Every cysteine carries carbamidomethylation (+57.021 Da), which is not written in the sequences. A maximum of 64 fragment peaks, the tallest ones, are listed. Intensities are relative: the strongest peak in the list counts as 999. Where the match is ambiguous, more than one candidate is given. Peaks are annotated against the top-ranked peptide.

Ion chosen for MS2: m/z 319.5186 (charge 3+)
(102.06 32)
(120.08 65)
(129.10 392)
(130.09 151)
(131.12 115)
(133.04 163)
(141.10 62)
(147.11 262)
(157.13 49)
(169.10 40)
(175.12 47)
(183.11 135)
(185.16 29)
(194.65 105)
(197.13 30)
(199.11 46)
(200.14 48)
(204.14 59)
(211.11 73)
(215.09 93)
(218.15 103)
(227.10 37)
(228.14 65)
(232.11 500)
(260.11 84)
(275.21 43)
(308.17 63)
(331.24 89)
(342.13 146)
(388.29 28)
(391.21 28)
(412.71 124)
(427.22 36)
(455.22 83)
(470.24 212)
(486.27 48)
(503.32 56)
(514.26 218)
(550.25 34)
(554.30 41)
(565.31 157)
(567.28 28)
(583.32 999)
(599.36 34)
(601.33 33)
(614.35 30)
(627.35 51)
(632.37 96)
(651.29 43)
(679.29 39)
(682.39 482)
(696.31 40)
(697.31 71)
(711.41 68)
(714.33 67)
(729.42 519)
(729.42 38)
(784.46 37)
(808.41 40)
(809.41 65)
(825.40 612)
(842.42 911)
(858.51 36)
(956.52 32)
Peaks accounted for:
m/z 147.11: y1 +K
m/z 275.21: y2 +K
m/z 388.29: y3 +I
m/z 194.65: y3^2+
m/z 503.32: y4 +D
m/z 632.37: y5 +E
m/z 729.42: y6 +P
m/z 228.14: b2 +LN
m/z 129.10: y1-H2O
m/z 130.09: y1-NH3
m/z 614.35: y5-H2O
m/z 308.17: y5-NH3^2+
m/z 711.41: y6-H2O
m/z 211.11: b2-NH3
m/z 200.14: a2
m/z 102.06: imm(E)
Peptide: LNPEDIKK
Certainty: 99%
Competing matches: nothing close
PTMs: none; Molecular formula: C42H73N11O14; Explained intensity: 24%; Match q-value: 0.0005; Source protein: ATP-citrate synthase (ACLY, P53396); Residues: 160-167; Neutral mass: 955.534 Da

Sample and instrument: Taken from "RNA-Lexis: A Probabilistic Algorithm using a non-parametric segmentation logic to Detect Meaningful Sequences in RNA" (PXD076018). The specimen is from Homo sapiens. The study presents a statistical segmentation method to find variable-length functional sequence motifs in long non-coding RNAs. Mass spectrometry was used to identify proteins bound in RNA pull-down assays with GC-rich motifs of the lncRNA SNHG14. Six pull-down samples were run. Proteins were digested with trypsin. Mass spectrometer used: Orbitrap Exploris 480. Fragment m/z values are singly charged equivalents where a charge could be assigned, and as recorded otherwise.